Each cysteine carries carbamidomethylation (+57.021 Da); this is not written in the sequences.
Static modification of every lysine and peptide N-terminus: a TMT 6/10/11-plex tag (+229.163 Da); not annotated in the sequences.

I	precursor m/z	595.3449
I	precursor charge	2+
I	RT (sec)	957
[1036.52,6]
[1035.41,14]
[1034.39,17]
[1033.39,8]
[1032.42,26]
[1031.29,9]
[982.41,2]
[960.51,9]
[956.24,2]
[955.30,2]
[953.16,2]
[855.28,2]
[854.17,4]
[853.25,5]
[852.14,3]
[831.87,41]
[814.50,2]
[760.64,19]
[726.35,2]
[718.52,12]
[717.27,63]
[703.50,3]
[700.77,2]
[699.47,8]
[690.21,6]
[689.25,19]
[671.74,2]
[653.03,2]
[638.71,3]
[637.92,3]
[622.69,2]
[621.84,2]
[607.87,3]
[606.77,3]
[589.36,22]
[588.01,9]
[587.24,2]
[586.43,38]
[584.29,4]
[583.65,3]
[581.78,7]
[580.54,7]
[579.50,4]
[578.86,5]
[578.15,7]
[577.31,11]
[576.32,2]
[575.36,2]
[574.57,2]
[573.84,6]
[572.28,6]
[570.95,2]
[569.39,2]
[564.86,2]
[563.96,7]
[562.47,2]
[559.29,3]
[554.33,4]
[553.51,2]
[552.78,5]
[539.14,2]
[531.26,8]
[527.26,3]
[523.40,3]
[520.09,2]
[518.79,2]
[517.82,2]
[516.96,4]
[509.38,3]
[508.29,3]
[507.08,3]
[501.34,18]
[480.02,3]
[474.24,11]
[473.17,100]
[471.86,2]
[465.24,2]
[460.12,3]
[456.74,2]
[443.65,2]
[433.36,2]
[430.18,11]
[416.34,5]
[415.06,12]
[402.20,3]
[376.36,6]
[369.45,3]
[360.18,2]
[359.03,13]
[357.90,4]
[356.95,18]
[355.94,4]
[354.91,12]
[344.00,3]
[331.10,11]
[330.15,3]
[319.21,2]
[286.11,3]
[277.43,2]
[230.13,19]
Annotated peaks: y_4 (689.25), b_1 +E (359.03), b_2 +A (430.18), b_3 +A (501.34), b_4 +S (588.01), b_5 +E (717.27), y_3-H2O (584.29), a_1 (331.10), a_2 (402.20), y_2 or a_3 (473.17), p-H2O^2 (586.43), b_1 13C (360.18), y_4 13C (690.21)
Best candidate: EAASEPK
Est. probability: 0.95
Runners-up: none in contention
PTMs: only the fixed ones | Molecular formula: C46[13C]8H90N10[15N]2O17 | Precursor error: -0.3 ppm | Bond coverage: 5 of 6 | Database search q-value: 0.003 | Source protein: Msx2-interacting protein (Spen, Q62504)

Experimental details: The study covers Homo sapiens and Mus musculus. The digest was prepared with trypsin. Precursor fragmentation: CID. MS2 resolution: low (0.5 m/z tolerance).